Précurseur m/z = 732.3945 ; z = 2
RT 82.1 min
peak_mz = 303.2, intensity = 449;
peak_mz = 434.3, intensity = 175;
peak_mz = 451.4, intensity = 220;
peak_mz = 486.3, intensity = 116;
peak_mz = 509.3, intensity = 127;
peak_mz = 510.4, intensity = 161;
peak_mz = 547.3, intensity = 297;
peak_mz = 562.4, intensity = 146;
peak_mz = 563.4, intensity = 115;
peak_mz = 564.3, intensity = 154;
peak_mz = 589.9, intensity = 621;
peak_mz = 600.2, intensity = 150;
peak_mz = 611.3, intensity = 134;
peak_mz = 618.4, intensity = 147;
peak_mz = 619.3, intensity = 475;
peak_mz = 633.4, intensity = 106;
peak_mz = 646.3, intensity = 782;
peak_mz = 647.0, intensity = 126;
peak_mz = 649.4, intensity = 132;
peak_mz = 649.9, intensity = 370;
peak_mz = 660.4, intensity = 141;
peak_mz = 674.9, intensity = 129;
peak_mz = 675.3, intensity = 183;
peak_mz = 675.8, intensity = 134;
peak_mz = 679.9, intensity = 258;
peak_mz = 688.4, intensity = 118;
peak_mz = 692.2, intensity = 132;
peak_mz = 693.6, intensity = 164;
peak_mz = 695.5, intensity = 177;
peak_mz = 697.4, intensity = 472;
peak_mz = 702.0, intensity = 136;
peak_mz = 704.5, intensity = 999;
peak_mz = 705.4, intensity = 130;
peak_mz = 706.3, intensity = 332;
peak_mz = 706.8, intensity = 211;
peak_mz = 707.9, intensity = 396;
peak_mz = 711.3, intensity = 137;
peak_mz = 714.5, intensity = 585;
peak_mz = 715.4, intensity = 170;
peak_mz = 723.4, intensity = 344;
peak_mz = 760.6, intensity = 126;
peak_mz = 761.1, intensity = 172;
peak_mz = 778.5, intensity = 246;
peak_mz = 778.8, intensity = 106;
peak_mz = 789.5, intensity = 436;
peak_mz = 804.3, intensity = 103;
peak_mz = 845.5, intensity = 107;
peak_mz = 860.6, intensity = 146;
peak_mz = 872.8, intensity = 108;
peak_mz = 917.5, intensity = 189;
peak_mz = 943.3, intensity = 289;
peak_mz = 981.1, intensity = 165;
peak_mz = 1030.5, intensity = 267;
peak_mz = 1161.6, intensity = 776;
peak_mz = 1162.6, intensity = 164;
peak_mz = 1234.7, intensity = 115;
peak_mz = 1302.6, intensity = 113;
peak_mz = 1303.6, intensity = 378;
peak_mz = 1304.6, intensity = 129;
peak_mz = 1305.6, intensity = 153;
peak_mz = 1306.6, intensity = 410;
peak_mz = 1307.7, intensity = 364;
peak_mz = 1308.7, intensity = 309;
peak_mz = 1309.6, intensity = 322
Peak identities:
* 303.2 = y3 +AGR
* 675.3 = y6 +AWD
* 804.3 = y7 +E
* 917.5 = y8 +L
* 1030.5 = y9 +L
* 434.3 = b1 +[TMTpro]-E
* 547.3 = b2 +L
* 660.4 = b3 +L
* 789.5 = b4 +E
* 860.6 = b5 +A
* 1161.6 = b7 +WD
* 723.4 = prec-H2O++
* 1162.6 = b7 isotope
Rank 1: [TMTpro]-ELLEAWDAGR, 0.99
Mods: a TMTpro tag on the N-terminus
Calculated mass: 1462.7741 Da
Matched intensity: 23%
Bond coverage: 6 of 9
Precursor neutral mass: 1462.774 Da
Residues the ladder does not order: W6-D7, A8-R10

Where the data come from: This sample is of Streptomyces formicae origin. Conditions of this sample: material: whole-cell biomass; medium: SFM agar; time: 5 days growth. Cleavage enzyme: trypsin. The spectra come from Orbitrap Eclipse, and fragmentation was by CID. Low-resolution MS/MS; allow 0.5 m/z on fragment masses.